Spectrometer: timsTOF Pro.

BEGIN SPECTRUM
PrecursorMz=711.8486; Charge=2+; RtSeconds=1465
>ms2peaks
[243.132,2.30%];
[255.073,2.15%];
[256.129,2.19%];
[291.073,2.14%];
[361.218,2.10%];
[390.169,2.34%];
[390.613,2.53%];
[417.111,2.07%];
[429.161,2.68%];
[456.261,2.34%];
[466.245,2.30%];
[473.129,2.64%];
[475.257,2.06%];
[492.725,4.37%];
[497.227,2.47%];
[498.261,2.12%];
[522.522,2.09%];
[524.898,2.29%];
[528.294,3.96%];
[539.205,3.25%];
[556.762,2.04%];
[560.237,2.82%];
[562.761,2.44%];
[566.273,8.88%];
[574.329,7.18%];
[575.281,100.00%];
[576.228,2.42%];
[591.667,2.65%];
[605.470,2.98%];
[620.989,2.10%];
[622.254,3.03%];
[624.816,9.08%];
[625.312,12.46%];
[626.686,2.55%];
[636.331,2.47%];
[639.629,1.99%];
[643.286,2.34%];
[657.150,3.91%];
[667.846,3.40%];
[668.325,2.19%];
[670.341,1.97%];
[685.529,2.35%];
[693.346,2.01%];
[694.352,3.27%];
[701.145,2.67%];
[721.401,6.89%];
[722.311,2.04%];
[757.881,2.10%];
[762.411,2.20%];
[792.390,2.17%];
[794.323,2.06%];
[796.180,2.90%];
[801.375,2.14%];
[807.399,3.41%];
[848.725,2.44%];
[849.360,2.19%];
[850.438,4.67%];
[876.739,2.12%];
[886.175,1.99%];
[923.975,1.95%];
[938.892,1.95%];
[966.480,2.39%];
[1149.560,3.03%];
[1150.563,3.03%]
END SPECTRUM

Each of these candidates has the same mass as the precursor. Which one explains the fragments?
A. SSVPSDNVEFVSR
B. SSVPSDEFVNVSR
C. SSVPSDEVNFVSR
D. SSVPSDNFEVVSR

Answer: B

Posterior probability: 99%
Identified fragments: {"b3-H2O": 256.129, "y3": 361.218, "PSDE internal": 429.161, "y4": 475.257, "y10-H2O^2": 566.273, "y5": 574.329, "y10^2": 575.281, "PSDEF internal": 576.228, "y11^2": 624.816, "y12^2": 668.325, "y6": 721.401, "b8": 849.360, "y7": 850.438, "y10": 1149.560, "y10 iso1": 1150.563}